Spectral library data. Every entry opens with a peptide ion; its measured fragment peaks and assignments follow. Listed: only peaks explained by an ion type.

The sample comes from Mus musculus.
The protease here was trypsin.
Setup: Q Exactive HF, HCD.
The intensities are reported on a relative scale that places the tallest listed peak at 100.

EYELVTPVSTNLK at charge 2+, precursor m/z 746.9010
BEGIN PEAKS
147.113;11 y1
173.129;8 internal VT-CO
185.165;7 internal LV-CO
197.129;9 internal PV
201.124;11 internal VT
213.160;6 internal LV
243.134;15 internal EL
265.119;39 a2
275.103;35 b2-H2O
293.114;27 b2
404.145;34 b3-H2O
406.198;6 internal YEL
422.156;42 b3
517.229;8 b4-H2O
535.240;12 b4
562.320;26 y5
612.334;6 internal PVSTNL
758.441;97 y7
859.489;100 y8
940.547;6 y9-H2O
958.556;47 y9
1071.640;18 y10
1200.685;9 y11
END PEAKS
Confidence: high

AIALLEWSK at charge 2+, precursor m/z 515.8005
BEGIN PEAKS
147.113;7 y1
157.134;100 a2
159.092;8 Imm-W
185.129;51 b2
234.145;9 y2
243.134;6 internal LE
256.166;18 b3
298.213;10 internal IAL
356.217;3 internal LLE
420.224;26 y3
427.256;7 internal ALLE
531.255;7 y4-H2O
549.267;15 y4
662.352;28 y5
775.435;16 y6
846.473;57 y7
END PEAKS
Confidence: high

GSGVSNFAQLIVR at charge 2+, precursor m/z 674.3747
BEGIN PEAKS
175.120;30 y1
184.072;23 b3-H2O
202.083;15 b3
273.156;31 a4
274.188;21 y2
301.152;8 b4
387.272;14 y3
485.202;8 b6-NH3
500.356;23 y4
628.414;15 y5
699.453;59 y6
846.521;54 y7
960.563;37 y8
1030.570;9 y9-NH3
1047.597;100 y9
END PEAKS
Confidence: high